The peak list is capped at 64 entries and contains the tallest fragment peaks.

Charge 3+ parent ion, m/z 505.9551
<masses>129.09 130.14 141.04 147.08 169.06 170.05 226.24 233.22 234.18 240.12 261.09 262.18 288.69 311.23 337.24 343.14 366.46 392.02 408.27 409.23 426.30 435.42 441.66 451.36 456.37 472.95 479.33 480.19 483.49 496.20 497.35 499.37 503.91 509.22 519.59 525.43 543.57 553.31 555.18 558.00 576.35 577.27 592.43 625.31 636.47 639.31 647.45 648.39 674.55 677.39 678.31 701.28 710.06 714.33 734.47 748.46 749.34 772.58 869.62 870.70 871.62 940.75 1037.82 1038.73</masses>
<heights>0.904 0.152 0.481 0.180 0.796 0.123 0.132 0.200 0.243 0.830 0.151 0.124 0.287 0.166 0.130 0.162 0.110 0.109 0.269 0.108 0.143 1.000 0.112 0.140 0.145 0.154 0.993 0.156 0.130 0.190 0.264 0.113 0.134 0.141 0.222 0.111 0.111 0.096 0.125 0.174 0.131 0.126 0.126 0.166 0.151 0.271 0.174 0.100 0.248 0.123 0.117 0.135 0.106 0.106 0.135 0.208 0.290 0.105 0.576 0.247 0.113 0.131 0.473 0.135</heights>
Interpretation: PAAPAAPAPAEKTPVK (very high, 99%)
Modifications: none
Precursor mass error: -1.5 ppm
Bond coverage: 12 of 15
From protein: Histone H1.4 (H1-4, P10412)
Position in protein: 6-21
Species: Homo sapiens
Neutral mass: 1514.843 Da
Cleavage: one end was not made by the enzyme
Residues whose order the peaks leave open: A10-E11, K12-T13, P14-V15
Fragment ions: 129.09 [y1-H2O] | 141.04 [a2] | 147.08 [y1] | 169.06 [b2] | 240.12 [b3] | 337.24 [b4] | 343.14 [y3] | 408.27 [b5 or b10(2+)] | 435.42 [y8(2+)] | 472.95 [b11(2+)] | 479.33 [b6] | 480.19 [b6 13C] | 519.59 [y10(2+)] | 555.18 [y11(2+)] | 576.35 [b7] | 639.31 [y13(2+)] | 647.45 [b8] | 674.55 [y14(2+)] | 701.28 [y6 or y15-H2O(2+)] | 710.06 [y15(2+)] | 772.58 [y7] | 869.62 [y8] | 870.70 [y8 13C] | 940.75 [y9] | 1037.82 [y10] | 1038.73 [y10 13C]

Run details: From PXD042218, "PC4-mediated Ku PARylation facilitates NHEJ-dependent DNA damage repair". The analysed material came from Homo sapiens. Sample conditions: strain: Huh7; material: cell lysate; treatment: immunoprecipitation with anti-PC4 antibody; extract: anti-PC4 immunoprecipitate. Enzyme: trypsin. Precursors were fragmented using HCD; instrument: Orbitrap Fusion. Low-resolution MS/MS; allow 0.5 m/z on fragment masses.